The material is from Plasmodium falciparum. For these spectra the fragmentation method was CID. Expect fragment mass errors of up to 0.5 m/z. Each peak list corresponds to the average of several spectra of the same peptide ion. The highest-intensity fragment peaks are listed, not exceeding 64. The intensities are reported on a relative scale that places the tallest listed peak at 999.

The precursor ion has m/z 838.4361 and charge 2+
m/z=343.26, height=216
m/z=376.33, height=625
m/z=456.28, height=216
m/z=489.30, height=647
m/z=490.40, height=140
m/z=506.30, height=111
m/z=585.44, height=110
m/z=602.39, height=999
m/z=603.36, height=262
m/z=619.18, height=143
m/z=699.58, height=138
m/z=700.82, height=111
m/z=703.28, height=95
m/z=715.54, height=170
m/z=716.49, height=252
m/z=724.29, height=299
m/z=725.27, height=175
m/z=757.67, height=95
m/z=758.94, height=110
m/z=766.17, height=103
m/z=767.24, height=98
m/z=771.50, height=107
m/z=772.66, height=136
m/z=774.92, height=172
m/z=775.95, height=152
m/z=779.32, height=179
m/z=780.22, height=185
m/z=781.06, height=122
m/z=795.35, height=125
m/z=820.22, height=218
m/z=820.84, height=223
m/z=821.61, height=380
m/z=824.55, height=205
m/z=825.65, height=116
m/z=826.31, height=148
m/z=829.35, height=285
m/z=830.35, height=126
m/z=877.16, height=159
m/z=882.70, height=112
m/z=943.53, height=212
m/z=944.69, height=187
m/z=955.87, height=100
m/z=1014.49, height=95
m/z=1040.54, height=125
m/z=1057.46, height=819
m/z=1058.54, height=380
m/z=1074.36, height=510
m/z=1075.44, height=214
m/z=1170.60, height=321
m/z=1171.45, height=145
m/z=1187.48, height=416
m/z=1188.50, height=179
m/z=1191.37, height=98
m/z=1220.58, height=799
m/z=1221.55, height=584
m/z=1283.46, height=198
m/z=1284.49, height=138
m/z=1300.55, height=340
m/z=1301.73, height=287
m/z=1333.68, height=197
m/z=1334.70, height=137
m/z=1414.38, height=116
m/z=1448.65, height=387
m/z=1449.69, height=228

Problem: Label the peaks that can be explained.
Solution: 376.33 y3 +NDK | 489.30 y4 +I | 602.39 y5 +I | 943.53 y8 +NNI | 1057.46 y9 +N | 1220.58 y10 +Y | 1333.68 y11 +I | 1448.65 y12 +D | 343.26 b3 +NID | 456.28 b4 +I | 619.18 b5 +Y | 1074.36 b9 | 1187.48 b10 +I | 1300.55 b11 +I | 1040.54 y9-NH3 | 490.40 y4 iso1 | 603.36 y5 iso1 | 1058.54 y9 iso1 | 1075.44 b9 iso1 | 1188.50 b10 iso1 | 1221.55 y10 iso1 | 1301.73 b11 iso1 | 1334.70 y11 iso1 | 1449.69 y12 iso1

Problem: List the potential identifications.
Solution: {"NIDIYNNNIIINDK": "99%"}

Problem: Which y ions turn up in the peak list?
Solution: y3, y4, y5, y8, y9, y10, y11 and y12.

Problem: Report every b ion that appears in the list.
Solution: b3, b4, b5, b9, b10 and b11.

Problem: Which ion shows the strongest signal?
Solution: m/z 602.39 corresponds to y5, i.e. the last 5 residues (IINDK), charge 1+.